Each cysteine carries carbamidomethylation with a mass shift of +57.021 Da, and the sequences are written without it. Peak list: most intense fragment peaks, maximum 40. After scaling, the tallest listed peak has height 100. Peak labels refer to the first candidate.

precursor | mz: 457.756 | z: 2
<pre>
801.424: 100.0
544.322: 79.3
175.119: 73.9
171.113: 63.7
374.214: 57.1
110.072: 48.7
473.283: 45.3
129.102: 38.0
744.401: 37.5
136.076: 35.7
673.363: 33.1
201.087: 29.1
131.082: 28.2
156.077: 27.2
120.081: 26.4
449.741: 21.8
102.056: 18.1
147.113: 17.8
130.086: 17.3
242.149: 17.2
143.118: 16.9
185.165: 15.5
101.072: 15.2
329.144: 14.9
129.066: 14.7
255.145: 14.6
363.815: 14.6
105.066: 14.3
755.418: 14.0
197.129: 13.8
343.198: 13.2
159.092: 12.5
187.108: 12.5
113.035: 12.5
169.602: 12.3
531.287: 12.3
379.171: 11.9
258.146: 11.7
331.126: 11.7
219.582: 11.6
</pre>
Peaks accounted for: {"y1": 175.119, "y3": 374.214, "y4": 473.283, "y5": 544.322, "y6": 673.363, "y7": 744.401, "y8": 801.424, "b2": 171.113, "b3": 242.149, "a2": 143.118, "internal GA": 129.066, "internal AE": 201.087, "internal GAEA": 329.144, "imm(Q)": 101.072, "imm(E)": 102.056}
Ranking:
1. LGAEAVAQR 0.99
Modifications: none
Monoisotopic mass: 913.4981 Da
Cleavages seen: 7 of 8
From protein: ESX-1 secretion-associated protein EspL (espL, P9WJB9)
Residues: 68-76
Species: Mycobacterium tuberculosis
Measured neutral mass: 913.497 Da
Residues the ladder does not order: A7-Q8

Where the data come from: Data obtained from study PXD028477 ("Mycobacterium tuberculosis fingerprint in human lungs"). Species listed for the study: Homo sapiens and Mycobacterium tuberculosis H37Rv. Recorded for this sample: material: exhaled breath condensate; extract: total protein, trypsin digest. The peptides come from proteins digested with trypsin. Acquisition instrument: Q Exactive HF-X.